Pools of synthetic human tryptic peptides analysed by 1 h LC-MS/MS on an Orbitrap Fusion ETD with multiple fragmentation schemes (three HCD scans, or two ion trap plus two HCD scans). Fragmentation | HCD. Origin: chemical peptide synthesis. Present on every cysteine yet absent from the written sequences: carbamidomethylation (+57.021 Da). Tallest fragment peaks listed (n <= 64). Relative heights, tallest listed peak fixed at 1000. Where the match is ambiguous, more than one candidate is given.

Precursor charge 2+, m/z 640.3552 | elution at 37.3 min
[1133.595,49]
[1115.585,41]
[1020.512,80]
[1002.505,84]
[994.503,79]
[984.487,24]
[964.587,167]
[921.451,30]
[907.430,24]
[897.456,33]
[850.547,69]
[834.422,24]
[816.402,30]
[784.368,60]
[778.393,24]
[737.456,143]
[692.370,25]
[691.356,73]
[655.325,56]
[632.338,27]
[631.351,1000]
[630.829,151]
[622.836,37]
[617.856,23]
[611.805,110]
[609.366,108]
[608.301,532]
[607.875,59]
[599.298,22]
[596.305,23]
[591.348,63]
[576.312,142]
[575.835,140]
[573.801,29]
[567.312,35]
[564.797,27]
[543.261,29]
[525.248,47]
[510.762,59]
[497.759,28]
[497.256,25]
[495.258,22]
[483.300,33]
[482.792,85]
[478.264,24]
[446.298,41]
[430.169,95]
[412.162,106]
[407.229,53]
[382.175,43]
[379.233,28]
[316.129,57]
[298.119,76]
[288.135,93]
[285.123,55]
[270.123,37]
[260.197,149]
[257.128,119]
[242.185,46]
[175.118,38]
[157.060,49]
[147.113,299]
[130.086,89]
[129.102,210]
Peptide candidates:
1. EWNLKYSVIK [0.99]
Modified residues: none; Chemical formula: C61H94N14O16; Precursor neutral mass: 1278.696 Da; Residues the ladder does not order: none
Assignments: {"631.35": "precursor-H2O(2+)", "147.11": "y1", "129.10": "y1-H2O", "964.59": "y8", "260.20": "y2", "737.46": "y6", "575.84": "y9(2+)", "609.37": "y5", "412.16": "b3-H2O", "430.17": "b3", "288.14": "a2", "130.09": "y1-NH3", "482.79": "y8(2+)", "1002.51": "b8-H2O", "1020.51": "b8", "298.12": "b2-H2O", "850.55": "y7", "591.35": "y5-H2O", "510.76": "b8(2+)", "316.13": "b2", "1133.60": "b9", "525.25": "b4-H2O", "242.19": "y2-H2O", "1115.59": "b9-H2O", "446.30": "y4", "567.31": "b9(2+)", "921.45": "b7", "816.40": "b6-H2O", "543.26": "b4", "834.42": "b6", "478.26": "KYSV internal"}